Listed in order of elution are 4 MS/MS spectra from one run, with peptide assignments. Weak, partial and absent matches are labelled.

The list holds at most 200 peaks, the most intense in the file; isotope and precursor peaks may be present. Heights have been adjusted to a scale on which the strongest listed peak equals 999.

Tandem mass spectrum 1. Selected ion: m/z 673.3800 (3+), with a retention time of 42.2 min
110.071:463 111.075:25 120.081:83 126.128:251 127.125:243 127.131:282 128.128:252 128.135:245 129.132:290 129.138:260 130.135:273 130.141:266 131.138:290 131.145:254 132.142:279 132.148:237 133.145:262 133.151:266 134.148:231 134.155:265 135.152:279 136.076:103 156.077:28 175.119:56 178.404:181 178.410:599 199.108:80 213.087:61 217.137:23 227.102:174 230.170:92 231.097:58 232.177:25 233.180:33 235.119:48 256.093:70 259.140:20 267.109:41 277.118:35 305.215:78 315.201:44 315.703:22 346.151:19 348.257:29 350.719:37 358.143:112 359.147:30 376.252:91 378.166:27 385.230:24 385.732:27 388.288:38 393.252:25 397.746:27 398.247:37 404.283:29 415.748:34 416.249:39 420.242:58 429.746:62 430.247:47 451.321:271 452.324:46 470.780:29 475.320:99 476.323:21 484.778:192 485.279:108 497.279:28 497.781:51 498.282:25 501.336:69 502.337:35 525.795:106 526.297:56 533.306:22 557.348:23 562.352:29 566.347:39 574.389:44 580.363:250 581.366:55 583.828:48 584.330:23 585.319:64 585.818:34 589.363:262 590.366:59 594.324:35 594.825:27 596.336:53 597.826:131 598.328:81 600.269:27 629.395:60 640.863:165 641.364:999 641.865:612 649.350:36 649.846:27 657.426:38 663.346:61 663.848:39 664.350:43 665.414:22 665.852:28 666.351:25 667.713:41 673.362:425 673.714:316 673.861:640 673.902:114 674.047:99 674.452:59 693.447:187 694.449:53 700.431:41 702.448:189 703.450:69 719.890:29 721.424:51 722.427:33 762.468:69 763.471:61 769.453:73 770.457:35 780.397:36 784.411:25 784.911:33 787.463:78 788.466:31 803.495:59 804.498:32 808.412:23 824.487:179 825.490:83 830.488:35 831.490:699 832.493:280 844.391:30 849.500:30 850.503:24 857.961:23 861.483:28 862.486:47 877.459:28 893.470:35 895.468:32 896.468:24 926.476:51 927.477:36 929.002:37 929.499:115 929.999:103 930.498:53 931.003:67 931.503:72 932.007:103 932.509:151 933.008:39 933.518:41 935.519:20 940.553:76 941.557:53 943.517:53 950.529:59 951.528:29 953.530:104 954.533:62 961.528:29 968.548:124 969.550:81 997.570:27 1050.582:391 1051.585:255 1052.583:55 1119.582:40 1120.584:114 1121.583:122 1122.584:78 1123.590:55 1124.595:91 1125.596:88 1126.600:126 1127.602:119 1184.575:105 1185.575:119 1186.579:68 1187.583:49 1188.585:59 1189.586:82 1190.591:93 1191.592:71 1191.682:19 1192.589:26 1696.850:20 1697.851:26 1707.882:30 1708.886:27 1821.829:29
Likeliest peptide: [+304.2071]-AVNLEHPEMLEK[+304.2071] (prob. 0.99)
Calculated monoisotopic mass: 2017.1163 Da; Backbone bonds with an ion: 11 of 11; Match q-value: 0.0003; Source protein: Glutathione S-transferase kappa 1 (GSTK1, Q9Y2Q3); Protein positions: 105-116; Measured neutral mass: 2017.118 Da; Residues the ladder does not order: none
Annotated peaks:
* 451.321 = y1
* 580.363 = y2
* 693.447 = y3
* 824.487 = y4
* 953.530 = y5
* 1050.582 = y6
* 525.795 = y6++
* 594.324 = y7++
* 376.252 = b1
* 475.320 = b2
* 589.363 = b3
* 702.448 = b4
* 831.490 = b5
* 968.548 = b6
* 484.778 = b6++
* 533.306 = b7++
* 597.826 = b8++
* 663.346 = b9++
* 719.890 = b10++
* 784.411 = b11++
* 562.352 = y2-H2O
* 935.519 = y5-H2O
* 585.319 = y7-H2O++
* 348.257 = a1
* 674.452 = a4
* 803.495 = a5
* 940.553 = a6
* 358.143 = int. PEM
* 600.269 = int. PEMLE
* 110.071 = Imm-H
* 305.215 = whole tag
* 126.128 = reporter
* 127.125 = reporter
* 127.131 = reporter
* 128.128 = reporter
* 128.135 = reporter
* 129.132 = reporter
* 129.138 = reporter
* 130.135 = reporter
* 130.141 = reporter
* 131.138 = reporter
* 131.145 = reporter
* 132.142 = reporter
* 132.148 = reporter
* 133.145 = reporter
* 133.151 = reporter
* 134.148 = reporter
* 134.155 = reporter
* 135.152 = reporter
* 111.075 = Imm-H 13C
* 359.147 = int. PEM 13C
* 452.324 = y1 13C
* 476.323 = b2 13C
* 485.279 = b6++ 13C
* 526.297 = y6++ 13C
* 581.366 = y2 13C
* 585.818 = y7-H2O++ 13C
* 590.366 = b3 13C
* 594.825 = y7++ 13C
* 598.328 = b8++ 13C
* 663.848 = b9++ 13C
* 664.350 = b9++ 13C2
* 694.449 = y3 13C
* 703.450 = b4 13C
* 784.911 = b11++ 13C
* 804.498 = a5 13C
* 825.490 = y4 13C
* 832.493 = b5 13C
* 941.557 = a6 13C
* 954.533 = y5 13C
* 969.550 = b6 13C
* 1051.585 = y6 13C
* 1052.583 = y6 13C2

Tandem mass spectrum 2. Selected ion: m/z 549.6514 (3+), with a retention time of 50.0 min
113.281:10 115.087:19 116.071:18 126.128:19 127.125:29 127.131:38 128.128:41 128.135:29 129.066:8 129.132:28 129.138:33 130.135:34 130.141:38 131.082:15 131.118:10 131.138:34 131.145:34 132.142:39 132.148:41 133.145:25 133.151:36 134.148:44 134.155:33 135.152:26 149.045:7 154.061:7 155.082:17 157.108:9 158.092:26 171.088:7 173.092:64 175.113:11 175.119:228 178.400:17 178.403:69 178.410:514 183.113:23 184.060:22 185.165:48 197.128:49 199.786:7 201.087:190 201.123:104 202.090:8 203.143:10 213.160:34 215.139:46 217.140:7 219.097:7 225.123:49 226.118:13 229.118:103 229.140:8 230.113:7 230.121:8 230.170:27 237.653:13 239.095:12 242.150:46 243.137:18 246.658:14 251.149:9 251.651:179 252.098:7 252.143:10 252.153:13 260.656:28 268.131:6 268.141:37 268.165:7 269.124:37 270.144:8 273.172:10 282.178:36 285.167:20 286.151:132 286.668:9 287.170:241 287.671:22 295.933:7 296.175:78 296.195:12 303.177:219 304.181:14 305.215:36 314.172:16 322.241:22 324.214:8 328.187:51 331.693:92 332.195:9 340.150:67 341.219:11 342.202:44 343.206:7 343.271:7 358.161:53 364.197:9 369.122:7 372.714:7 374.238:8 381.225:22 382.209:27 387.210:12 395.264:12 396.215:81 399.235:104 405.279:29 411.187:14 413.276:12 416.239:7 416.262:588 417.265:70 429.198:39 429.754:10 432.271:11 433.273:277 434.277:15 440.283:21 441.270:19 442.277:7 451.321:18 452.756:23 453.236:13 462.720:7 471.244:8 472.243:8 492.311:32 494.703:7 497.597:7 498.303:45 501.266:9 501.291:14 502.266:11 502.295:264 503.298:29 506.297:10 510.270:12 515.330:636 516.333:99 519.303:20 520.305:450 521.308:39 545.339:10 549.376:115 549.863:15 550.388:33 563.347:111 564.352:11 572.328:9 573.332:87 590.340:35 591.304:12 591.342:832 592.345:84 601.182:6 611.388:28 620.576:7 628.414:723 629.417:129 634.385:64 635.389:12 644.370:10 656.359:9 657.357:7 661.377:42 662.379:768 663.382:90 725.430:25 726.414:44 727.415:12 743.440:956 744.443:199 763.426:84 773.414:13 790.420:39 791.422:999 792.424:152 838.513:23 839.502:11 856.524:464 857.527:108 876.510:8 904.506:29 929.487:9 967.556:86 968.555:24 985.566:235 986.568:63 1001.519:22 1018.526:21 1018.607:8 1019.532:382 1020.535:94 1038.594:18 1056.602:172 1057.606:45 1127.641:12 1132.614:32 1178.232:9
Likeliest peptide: [+304.2071]-NTAAVLEAAQELL (prob. 0.65)
Measured neutral mass: 1645.932 Da
Annotated peaks:
* 374.238 = y3
* 502.295 = y4
* 573.332 = y5
* 644.370 = y6
* 773.414 = y7
* 985.566 = y9
* 1056.602 = y10
* 1127.641 = y11
* 520.305 = b2
* 591.342 = b3
* 662.379 = b4
* 967.556 = y9-H2O
* 1038.594 = y10-H2O
* 743.440 = b5-H2O
* 856.524 = b6-H2O
* 492.311 = a2
* 563.347 = a3
* 314.172 = int. LEA
* 305.215 = whole tag
* 126.128 = reporter
* 127.125 = reporter
* 127.131 = reporter
* 128.128 = reporter
* 128.135 = reporter
* 129.132 = reporter
* 129.138 = reporter
* 130.135 = reporter
* 130.141 = reporter
* 131.138 = reporter
* 131.145 = reporter
* 132.142 = reporter
* 132.148 = reporter
* 133.145 = reporter
* 133.151 = reporter
* 134.148 = reporter
* 134.155 = reporter
* 135.152 = reporter
* 503.298 = y4 13C
* 521.308 = b2 13C
* 564.352 = a3 13C
* 592.345 = b3 13C
* 663.382 = b4 13C
* 744.443 = b5-H2O 13C
* 857.527 = b6-H2O 13C
* 968.555 = y9-H2O 13C
* 986.568 = y9 13C
* 1057.606 = y10 13C

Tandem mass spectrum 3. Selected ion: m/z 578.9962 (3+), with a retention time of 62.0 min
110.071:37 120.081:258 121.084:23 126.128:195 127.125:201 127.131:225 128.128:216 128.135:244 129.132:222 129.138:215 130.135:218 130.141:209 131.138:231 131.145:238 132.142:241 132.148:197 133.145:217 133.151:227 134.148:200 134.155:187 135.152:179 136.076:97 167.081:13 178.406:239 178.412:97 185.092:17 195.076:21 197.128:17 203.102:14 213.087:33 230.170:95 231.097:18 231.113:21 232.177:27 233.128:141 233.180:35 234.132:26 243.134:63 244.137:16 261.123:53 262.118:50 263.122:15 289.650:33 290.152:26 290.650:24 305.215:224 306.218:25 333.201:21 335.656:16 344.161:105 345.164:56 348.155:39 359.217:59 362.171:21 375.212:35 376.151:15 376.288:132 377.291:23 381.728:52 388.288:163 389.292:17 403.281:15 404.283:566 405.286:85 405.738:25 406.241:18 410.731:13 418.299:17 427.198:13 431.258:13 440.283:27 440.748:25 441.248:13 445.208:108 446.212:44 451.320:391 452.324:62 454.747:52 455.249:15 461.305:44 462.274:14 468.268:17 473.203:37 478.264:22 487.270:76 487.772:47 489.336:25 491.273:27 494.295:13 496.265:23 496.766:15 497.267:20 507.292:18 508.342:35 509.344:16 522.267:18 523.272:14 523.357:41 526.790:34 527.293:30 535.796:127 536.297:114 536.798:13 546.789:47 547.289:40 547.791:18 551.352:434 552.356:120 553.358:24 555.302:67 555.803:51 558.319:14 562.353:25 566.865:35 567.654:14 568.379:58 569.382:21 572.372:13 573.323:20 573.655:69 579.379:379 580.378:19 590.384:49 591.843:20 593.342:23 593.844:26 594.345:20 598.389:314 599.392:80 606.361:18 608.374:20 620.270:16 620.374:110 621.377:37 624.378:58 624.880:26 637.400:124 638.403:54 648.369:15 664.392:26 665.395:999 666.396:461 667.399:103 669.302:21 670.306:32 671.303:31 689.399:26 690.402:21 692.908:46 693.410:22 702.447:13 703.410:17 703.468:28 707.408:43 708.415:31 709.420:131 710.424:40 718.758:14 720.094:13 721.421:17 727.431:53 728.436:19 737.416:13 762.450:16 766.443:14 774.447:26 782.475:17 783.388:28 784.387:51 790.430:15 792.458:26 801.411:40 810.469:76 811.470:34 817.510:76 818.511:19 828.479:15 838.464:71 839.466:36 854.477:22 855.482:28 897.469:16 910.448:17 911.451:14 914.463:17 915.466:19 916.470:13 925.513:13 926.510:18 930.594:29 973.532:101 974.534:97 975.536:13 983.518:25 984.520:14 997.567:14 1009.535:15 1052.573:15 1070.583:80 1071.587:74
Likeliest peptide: not identified
Measured neutral mass: 1733.967 Da

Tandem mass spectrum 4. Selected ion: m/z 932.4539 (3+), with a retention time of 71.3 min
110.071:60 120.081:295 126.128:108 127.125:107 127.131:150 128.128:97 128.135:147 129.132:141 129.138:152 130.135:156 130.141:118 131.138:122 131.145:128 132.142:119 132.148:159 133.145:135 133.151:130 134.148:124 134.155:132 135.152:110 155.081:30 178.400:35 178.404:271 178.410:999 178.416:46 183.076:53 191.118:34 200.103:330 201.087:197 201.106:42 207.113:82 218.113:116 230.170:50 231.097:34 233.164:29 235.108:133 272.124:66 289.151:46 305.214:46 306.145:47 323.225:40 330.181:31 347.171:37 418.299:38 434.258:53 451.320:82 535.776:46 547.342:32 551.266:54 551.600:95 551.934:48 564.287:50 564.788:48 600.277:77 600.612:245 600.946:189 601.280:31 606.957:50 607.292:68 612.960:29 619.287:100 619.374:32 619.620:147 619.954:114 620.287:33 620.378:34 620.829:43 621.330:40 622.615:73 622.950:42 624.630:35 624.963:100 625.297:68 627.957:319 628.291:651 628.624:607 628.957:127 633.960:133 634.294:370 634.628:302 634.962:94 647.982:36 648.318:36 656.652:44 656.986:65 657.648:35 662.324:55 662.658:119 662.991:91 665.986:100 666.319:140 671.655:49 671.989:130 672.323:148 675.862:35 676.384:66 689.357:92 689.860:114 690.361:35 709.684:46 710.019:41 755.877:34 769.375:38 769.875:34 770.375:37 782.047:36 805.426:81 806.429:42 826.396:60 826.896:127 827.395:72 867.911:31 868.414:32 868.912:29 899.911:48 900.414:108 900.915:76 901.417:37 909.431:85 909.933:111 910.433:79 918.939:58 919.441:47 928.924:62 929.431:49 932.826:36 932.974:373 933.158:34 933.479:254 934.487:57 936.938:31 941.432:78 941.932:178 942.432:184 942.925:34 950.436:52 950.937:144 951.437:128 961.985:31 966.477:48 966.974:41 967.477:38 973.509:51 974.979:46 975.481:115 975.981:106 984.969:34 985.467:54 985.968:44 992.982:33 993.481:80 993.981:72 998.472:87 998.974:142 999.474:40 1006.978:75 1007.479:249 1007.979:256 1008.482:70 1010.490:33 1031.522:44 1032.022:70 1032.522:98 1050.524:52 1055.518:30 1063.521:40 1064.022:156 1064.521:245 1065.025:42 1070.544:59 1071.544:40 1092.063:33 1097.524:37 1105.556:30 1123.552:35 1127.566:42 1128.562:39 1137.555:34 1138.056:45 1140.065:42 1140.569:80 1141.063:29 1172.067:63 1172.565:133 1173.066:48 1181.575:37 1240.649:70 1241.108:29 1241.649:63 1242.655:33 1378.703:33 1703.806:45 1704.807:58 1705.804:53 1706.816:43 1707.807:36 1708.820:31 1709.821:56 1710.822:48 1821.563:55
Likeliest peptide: [+304.2071]-ELEEQHGIHC[+57.0215]NM[+15.9949]TLLFSFAQA (prob. 0.99)
Calculated monoisotopic mass: 2794.3379 Da; Backbone bonds with an ion: 16 of 20; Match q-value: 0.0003; Source protein: Transaldolase (TALDO1, P37837); Protein positions: 155-175; Measured neutral mass: 2794.340 Da; Residues the ladder does not order: Q5-H6, F16-F18, Q20-A21
Annotated peaks:
* 218.113 = y2
* 289.151 = y3
* 434.258 = b1
* 547.342 = b2
* 676.384 = b3
* 805.426 = b4
* 1070.544 = b6
* 535.776 = b6++
* 1127.566 = b7
* 564.287 = b7++
* 1240.649 = b8
* 620.829 = b8++
* 689.357 = b9++
* 769.375 = b10++
* 826.396 = b11++
* 899.911 = b12++
* 950.436 = b13++
* 1006.978 = b14++
* 1063.521 = b15++
* 200.103 = y2-H2O
* 201.087 = y2-NH3
* 272.124 = y3-NH3
* 941.432 = b13-H2O++
* 941.932 = b13-NH3++
* 998.472 = b14-NH3++
* 1172.067 = b17-NH3++
* 306.145 = int. SFA
* 347.171 = int. FAQ
* 110.071 = Imm-H
* 120.081 = Imm-F
* 305.214 = whole tag
* 126.128 = reporter
* 127.125 = reporter
* 127.131 = reporter
* 128.128 = reporter
* 128.135 = reporter
* 129.132 = reporter
* 129.138 = reporter
* 130.135 = reporter
* 130.141 = reporter
* 131.138 = reporter
* 131.145 = reporter
* 132.142 = reporter
* 132.148 = reporter
* 133.145 = reporter
* 133.151 = reporter
* 134.148 = reporter
* 134.155 = reporter
* 135.152 = reporter
* 201.106 = y2-H2O 13C
* 564.788 = b7++ 13C
* 621.330 = b8++ 13C
* 689.860 = b9++ 13C
* 690.361 = b9++ 13C2
* 769.875 = b10++ 13C
* 770.375 = b10++ 13C2
* 806.429 = b4 13C
* 942.432 = b13-NH3++ 13C
* 942.925 = b13-NH3++ 13C2
* 998.974 = b14-NH3++ 13C
* 999.474 = b14-NH3++ 13C2
* 1071.544 = b6 13C
* 1128.562 = b7 13C
* 1172.565 = b17-NH3++ 13C
* 1173.066 = b17-NH3++ 13C2
* 1241.649 = b8 13C
* 1242.655 = b8 13C2

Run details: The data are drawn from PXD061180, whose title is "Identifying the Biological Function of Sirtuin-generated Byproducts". Species: Homo sapiens. Protein digestion was performed with trypsin. Measured on Orbitrap Fusion Lumos (HCD).